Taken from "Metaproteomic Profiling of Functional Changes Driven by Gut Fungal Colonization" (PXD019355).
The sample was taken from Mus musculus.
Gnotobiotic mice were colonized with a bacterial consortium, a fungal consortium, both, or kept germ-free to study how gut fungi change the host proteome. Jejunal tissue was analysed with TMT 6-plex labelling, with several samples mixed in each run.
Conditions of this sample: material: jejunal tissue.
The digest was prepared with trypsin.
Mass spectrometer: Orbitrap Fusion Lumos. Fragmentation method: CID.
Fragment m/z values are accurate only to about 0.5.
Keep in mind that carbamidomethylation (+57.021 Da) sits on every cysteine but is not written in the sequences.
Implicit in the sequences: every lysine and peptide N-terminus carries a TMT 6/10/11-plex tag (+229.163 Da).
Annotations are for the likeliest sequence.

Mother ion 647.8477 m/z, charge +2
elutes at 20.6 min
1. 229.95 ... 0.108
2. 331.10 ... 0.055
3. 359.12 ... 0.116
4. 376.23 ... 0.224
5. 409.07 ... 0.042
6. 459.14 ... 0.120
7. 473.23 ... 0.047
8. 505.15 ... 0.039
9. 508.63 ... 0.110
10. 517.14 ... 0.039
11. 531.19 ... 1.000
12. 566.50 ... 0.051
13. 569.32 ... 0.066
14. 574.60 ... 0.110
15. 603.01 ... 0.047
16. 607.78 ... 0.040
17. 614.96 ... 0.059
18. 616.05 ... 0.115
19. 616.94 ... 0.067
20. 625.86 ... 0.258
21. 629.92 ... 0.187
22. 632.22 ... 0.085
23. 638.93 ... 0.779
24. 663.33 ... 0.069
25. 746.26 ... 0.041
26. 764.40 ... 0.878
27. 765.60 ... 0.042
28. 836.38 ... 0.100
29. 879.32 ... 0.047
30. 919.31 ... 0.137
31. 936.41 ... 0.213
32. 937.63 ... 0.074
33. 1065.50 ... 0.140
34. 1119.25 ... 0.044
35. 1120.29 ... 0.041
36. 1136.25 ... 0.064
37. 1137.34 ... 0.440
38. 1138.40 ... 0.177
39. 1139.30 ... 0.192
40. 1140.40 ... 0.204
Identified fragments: 376.23 (y1 +K), 505.15 (y2 +E), 663.33 (y4 +GT), 764.40 (y5 +T), 879.32 (y6 +D), 936.41 (y7 +G), 359.12 (b1 +E), 531.19 (b3 +GD), 632.22 (b4 +T), 919.31 (b7 +GTE), 746.26 (y5-18), 331.10 (a1), 638.93 (p-18(2+))
Proposed peptide: EGDTGTEK
How sure: confident, 99%
Elemental formula: C48[13C]8H93N11[15N]2O21 | Calculated mass: 1293.6818 Da | Share of listed intensity explained: 55% | Backbone bonds with an ion: 6 of 7 | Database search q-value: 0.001 | Protein: High mobility group nucleosome-binding domain-containing protein 5 (Hmgn5, Q9JL35) | Protein's organism: Mus musculus | Neutral mass: 1293.681 Da | Order not shown by the fragments: G5-T6